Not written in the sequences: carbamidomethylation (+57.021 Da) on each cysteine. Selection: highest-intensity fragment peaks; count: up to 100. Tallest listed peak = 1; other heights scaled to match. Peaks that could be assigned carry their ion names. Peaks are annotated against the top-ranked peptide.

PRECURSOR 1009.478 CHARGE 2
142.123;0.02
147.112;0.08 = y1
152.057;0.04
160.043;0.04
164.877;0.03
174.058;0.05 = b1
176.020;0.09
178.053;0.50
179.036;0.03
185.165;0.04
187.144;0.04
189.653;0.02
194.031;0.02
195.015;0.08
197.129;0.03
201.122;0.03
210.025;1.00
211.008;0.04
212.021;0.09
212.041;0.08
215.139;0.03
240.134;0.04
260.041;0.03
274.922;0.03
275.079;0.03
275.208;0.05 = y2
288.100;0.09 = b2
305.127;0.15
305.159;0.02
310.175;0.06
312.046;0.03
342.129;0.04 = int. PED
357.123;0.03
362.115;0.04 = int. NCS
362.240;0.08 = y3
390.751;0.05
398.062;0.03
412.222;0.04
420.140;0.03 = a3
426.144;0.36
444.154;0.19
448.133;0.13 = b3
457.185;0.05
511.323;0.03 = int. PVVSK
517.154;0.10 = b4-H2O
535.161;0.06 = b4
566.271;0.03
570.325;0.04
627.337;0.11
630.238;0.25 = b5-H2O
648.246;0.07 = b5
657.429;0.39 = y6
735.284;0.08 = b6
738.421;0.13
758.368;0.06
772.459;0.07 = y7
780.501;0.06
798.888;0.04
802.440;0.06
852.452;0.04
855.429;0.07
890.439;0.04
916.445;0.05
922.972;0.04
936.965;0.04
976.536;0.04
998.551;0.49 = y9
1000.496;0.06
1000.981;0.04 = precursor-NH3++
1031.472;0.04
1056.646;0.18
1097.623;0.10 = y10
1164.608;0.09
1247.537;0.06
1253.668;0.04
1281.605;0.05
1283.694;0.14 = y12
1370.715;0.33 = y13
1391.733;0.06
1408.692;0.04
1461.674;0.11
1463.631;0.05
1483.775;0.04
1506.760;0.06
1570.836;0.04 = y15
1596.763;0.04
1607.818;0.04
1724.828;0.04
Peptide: (ac)-MNCSISGEVPEDPVVSKK
Certainty: 0.99
Mods: acetylation on the N-terminus | Molecular formula: C84H140N22O31S2 | Monoisotopic mass: 2016.9496 Da | Share of listed intensity explained: 35% | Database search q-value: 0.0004

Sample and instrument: Organism: Nicotiana benthamiana. Transient expression in N. benthamiana leaves; anti-HA and/or anti-FLAG immunoprecipitation; eluted proteins trypsin digested; nanoLC-ESI-MS/MS on Q Exactive Plus. The sample: material: leaves; extract: immunoprecipitation. Protease used: trypsin.